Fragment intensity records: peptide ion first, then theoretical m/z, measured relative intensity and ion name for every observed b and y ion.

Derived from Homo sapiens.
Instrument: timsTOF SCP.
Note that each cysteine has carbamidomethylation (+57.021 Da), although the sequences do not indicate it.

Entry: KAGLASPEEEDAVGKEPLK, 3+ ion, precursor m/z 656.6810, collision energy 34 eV
260.197 407 y2
313.187 755 b7^2+
357.250 696 y3
370.245 718 b4
385.742 614 y7^2+
441.282 792 b5
486.292 955 y4
528.314 651 b6
543.295 762 y10^2+
599.783 969 b12^2+
614.387 696 y5
625.367 696 b7
671.409 681 y6
754.409 385 b8
770.477 525 y7
799.899 688 y15^2+
806.397 659 b16^2+
841.514 422 y8
883.452 999 b9
911.465 659 b18^2+
920.470 829 y18^2+
956.541 511 y9
1214.626 518 y11

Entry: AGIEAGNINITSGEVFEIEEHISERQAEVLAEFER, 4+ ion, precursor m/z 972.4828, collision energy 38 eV
371.193 591 b4
442.230 895 b5
451.230 730 y3
580.273 582 y4
613.294 608 b7
726.378 990 b8
738.876 730 y12^2+
782.392 469 y13^2+
840.421 339 b9
953.505 747 b10
992.505 999 y8

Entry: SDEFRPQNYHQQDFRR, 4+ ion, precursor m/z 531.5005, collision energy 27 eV
239.648 899 y3^2+
297.161 554 y4^2+
332.109 836 b3
425.220 954 y6^2+
478.288 999 y3
487.720 736 b8^2+
493.749 690 y7^2+
575.281 908 y8^2+
593.315 245 y4
632.302 645 y9^2+
635.278 500 b5
701.810 690 b11^2+
721.374 854 y5
744.858 826 y11^2+
823.353 954 b13^2+
974.433 354 b8

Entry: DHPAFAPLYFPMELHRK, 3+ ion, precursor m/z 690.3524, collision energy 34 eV
253.093 640 b2
303.214 365 y2
350.146 748 b3
421.183 502 b4
440.273 269 y3
455.750 999 y7^2+
529.284 670 y8^2+
568.251 544 b5
610.816 814 y9^2+
639.289 646 b6
682.399 557 y5
715.884 365 y11^2+
736.341 520 b7
813.440 54 y6
849.425 383 b8
860.456 467 y14^2+
908.982 544 y15^2+
910.493 568 y7
1057.561 431 y8
1220.625 329 y9

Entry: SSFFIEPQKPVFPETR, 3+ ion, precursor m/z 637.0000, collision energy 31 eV
251.635 897 y4^2+
276.167 54 y2
322.140 656 b3
423.229 855 y7^2+
469.208 421 b4
487.277 644 y8^2+
502.262 873 y4
551.306 427 y9^2+
581.301 656 b10^2+
599.833 999 y10^2+
649.330 223 y5
664.354 842 y11^2+
711.335 716 b6
720.896 740 y12^2+
794.430 488 y13^2+
845.452 788 y7
867.964 493 y14^2+
1198.658 180 y10

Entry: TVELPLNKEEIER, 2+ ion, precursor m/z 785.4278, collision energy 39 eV
330.166 618 b3
417.246 704 y3
443.250 719 b4
546.288 633 y4
675.331 848 y5
803.426 554 y6
917.469 834 y7
1030.553 280 y8
1127.605 999 y9

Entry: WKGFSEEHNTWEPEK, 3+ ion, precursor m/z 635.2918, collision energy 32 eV
372.203 787 b3
373.208 732 y3
502.251 650 y4
520.743 773 y8^2+
608.773 650 b10^2+
688.330 520 y5
735.346 999 b6
789.378 342 y6
795.347 883 y13^2+
859.394 671 y14^2+
864.389 561 b7
879.381 684 b14^2+
903.421 356 y7
1040.480 486 y8

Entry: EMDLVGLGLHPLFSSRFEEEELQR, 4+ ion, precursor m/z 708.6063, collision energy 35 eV
376.117 533 b3
489.201 999 b4
876.959 526 b16^2+
883.939 871 y14^2+
952.469 716 y15^2+
1037.521 263 y17^2+

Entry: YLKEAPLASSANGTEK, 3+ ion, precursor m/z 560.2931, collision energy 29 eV
277.155 162 b2
623.327 232 b12^2+
637.815 150 y13^2+
701.862 999 y14^2+
702.362 678 b14^2+
702.382 146 b6
758.404 156 y15^2+

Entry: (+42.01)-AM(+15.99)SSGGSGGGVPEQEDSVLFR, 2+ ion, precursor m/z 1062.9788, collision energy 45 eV
322.187 999 y2
348.122 437 b3
435.154 473 b4
435.271 714 y3
534.340 678 y4
549.197 571 b6
621.372 384 y5
636.229 669 b7
736.399 660 y6
750.272 696 b9
807.294 937 b10
865.441 392 y7
906.362 580 b11
993.500 223 y8
1122.543 490 y9
1219.595 633 y10

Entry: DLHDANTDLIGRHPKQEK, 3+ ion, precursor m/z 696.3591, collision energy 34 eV
366.177 652 b3
481.204 513 b4
552.241 808 b5
629.362 599 y5
661.328 652 b12^2+
766.421 773 y6
768.418 799 y13^2+
861.450 817 y15^2+
906.461 704 b16^2+
929.980 999 y16^2+
979.543 521 y8